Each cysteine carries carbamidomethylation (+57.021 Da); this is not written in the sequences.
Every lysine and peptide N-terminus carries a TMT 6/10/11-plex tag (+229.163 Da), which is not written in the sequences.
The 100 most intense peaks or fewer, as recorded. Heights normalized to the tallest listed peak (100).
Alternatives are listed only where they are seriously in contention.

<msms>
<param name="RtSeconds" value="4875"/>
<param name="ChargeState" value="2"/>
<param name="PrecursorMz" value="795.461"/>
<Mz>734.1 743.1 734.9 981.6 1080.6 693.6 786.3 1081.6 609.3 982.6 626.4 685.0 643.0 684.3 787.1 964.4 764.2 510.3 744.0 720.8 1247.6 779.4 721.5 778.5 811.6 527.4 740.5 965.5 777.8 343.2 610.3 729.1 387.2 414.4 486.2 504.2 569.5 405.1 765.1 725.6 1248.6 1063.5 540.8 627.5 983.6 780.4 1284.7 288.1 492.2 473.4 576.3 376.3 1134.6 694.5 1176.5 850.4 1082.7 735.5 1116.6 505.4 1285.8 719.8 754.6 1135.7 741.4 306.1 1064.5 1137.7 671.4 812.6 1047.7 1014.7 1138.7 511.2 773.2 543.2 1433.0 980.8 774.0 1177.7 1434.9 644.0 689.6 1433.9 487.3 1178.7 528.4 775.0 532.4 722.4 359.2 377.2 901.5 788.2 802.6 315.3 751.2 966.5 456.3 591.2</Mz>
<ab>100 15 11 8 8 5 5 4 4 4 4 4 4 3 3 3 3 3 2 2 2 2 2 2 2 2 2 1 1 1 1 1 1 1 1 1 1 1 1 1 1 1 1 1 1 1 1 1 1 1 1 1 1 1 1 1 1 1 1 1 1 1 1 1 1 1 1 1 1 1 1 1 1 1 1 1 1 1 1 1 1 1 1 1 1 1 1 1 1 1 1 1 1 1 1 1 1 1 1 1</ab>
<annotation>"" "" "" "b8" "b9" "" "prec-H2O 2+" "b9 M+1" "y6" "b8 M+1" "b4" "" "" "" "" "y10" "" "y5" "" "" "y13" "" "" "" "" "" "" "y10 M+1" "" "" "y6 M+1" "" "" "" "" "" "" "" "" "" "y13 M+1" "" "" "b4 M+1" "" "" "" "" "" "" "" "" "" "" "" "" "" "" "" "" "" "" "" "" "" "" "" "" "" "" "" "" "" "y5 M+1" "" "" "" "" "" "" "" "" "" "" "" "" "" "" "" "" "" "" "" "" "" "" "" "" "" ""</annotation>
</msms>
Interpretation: IALVNAGIVGM(ox)TVS [secure]
Modifications: oxidation on M11; Formula: C67[13C]4H125N16[15N]O21S; Intensity explained: 19%; Protein: Nitrogen regulatory protein P-II (glnB, P0A3F4); Taxon: Synechococcus elongatus; Observed mass: 1588.907 Da; Order not fixed by the main ion series: A2-V4, N5-I8, G10-S14

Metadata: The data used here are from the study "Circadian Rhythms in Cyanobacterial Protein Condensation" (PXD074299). Species sampled: Synechococcus elongatus PCC 7942 = FACHB-805. Conditions of this sample: strain: PCC 7942; time: dusk; extract: insoluble pellet fraction. The protein sample was treated with trypsin for digestion. The instrument was Orbitrap Fusion Lumos, and the fragmentation method was CID. Low-resolution MS/MS; allow 0.5 m/z on fragment masses.